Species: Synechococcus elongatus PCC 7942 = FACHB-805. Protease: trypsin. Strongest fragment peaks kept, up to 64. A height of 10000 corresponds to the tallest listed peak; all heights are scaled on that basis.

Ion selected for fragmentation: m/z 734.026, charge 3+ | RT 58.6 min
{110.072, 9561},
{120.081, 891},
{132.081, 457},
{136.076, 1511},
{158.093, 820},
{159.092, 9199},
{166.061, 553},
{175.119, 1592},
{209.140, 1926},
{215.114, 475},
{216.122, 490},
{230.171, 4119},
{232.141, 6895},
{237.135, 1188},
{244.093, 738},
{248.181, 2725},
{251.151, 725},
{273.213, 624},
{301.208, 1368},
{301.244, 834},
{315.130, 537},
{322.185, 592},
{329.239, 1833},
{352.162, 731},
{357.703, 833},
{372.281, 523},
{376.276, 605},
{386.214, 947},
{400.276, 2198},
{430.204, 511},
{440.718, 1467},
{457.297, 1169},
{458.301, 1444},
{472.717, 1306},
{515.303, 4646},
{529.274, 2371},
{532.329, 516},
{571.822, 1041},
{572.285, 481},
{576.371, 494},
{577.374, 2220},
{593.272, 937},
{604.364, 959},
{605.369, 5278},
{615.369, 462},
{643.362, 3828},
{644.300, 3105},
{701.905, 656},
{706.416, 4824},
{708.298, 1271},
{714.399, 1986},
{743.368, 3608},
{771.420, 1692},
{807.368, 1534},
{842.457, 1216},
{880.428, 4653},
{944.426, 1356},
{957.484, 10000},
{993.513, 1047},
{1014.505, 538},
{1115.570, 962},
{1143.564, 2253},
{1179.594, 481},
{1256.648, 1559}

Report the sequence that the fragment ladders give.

Since the precursor at m/z 734.026 has charge 3+, its neutral mass is 2199.056 Da.

Series: y; read from: C-terminus; start: water plus a proton (19.018):
y1 175.119: +156.101 = R
y2 232.141: +57.022 = G
y ion 593.272: +361.131 = residues left unassigned
y ion 708.298: +115.026 = D
y ion 807.368: +99.070 = V
y ion 944.426: +137.058 = H
The gap from the last y ion to the whole peptide (MH+) is 1255.64, which corresponds to residues left unassigned

Series: b; read from: N-terminus; start: a proton (1.007):
b1 301.208: +300.201 = A with the terminal +229.16
b2 400.276: +99.068 = V
b3 515.303: +115.027 = D
b4 643.362: +128.059 = Q
b5 714.399: +71.037 = A
b6 771.420: +57.021 = G
b7 842.457: +71.037 = A
b8 957.484: +115.027 = D
b9 1143.564: +186.080 = W
b10 1256.648: +113.084 = L/I

The steps fix (tmt)-AVDQAGADWLHVD{361.131}GR, where a mass stands for residues that they leave open. I and L are not distinguished.

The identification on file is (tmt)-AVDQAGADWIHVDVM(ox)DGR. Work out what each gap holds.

361.131 Da is VM(ox)D, whose residues add up to 361.131.
Whole peptide: calculated 2199.058 Da, measured 2199.056.

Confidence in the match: 0.99
Identified fragments: 110.072 (H immonium); 158.093 (y1-NH3); 159.092 (W immonium); 175.119 (y1); 209.140 (internal-HV-CO); 215.114 (y2-NH3); 230.171 (tag ion); 232.141 (y2); 237.135 (internal-HV); 244.093 (internal-DQ); 251.151 (internal-IH); 273.213 (a1); 301.208 (b1); 315.130 (internal-DQA); 352.162 (internal-HVD); 372.281 (a2); 400.276 (b2); 430.204 (y4-CH4SO); 440.718 (y8-CH4SO²⁺); 472.717 (y8²⁺); 515.303 (b3); 529.274 (y5-CH4SO); 593.272 (y5); 615.369 (a4); 643.362 (b4); 644.300 (y6-CH4SO); 708.298 (y6); 714.399 (b5); 743.368 (y7-CH4SO); 771.420 (b6); 807.368 (y7); 842.457 (b7); 880.428 (y8-CH4SO); 944.426 (y8); 957.484 (b8); 993.513 (y9-CH4SO); 1115.570 (a9); 1143.564 (b9); 1179.594 (y10-CH4SO); 1256.648 (b10)